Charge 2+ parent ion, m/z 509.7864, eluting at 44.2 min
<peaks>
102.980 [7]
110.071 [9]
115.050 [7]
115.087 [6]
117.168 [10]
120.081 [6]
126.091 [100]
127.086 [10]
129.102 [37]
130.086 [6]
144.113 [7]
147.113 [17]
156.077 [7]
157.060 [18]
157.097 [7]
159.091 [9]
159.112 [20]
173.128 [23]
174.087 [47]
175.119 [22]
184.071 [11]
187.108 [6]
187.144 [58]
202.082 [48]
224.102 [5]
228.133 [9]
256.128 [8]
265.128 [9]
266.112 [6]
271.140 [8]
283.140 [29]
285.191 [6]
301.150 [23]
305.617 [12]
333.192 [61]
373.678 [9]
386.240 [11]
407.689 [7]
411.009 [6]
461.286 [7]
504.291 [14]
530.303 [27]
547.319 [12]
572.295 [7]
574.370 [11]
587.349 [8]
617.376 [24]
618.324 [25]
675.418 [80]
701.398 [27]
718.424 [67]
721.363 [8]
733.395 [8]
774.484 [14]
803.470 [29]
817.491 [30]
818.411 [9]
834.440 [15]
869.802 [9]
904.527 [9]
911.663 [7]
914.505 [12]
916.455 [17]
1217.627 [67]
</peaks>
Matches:
1. NSVTLK[+43.0058]WK (confidence 90%)
Molecular formula: C46H75N13O13
Mass error: -2.4 ppm
Protein's organism: Mus musculus
Marked peaks: 147.113 = y1, 333.192 = y2, 504.291 = y3, 617.376 = y4, 718.424 = y5, 817.491 = y6, 904.527 = y7, 202.082 = b2, 301.150 = b3, 129.102 = y1-H2O, 130.086 = y1-NH3, 701.398 = y5-NH3, 184.071 = b2-H2O, 283.140 = b3-H2O, 174.087 = a2, 386.240 = internal TLK[+43.0058], 159.091 = immonium W

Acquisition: Source organism: Mus musculus. Cleavage enzyme: trypsin. For these measurements the instrument was Q Exactive.